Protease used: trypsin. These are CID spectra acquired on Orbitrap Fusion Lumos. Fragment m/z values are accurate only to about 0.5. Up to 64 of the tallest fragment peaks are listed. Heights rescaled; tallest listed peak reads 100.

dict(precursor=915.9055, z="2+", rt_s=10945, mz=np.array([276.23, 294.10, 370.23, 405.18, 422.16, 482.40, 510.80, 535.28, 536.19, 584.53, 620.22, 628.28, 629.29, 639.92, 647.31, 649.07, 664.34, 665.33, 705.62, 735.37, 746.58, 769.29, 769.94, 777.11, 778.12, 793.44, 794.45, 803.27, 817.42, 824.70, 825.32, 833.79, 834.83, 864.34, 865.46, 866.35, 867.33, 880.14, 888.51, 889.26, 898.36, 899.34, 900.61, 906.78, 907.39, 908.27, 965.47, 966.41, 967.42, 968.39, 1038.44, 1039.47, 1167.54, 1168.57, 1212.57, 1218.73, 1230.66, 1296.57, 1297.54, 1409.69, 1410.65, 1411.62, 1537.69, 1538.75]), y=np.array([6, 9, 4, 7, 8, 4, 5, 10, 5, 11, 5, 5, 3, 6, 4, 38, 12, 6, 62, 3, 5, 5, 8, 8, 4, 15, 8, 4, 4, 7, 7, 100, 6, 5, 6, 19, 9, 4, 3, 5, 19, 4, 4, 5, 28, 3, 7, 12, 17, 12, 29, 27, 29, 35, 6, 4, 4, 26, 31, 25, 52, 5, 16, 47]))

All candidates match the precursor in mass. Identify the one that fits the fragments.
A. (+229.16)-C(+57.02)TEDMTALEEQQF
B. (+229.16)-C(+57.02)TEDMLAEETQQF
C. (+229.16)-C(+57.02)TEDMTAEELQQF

C

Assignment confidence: confident
Fragment matches:
1167.54	b8
1038.44	b7
1296.57	b9
1409.69	b10
866.35	b5
967.42	b6
1537.69	b11
793.44	y6
968.39	b6+i
664.34	y5
535.28	y4
867.33	b5+i
294.10	y2
794.45	y6+i
422.16	y3
405.18	y3-NH3
965.47	y8
276.23	y2-H2O
665.33	y5+i
620.22	b3
864.34	y7
647.31	y5-NH3
735.37	b4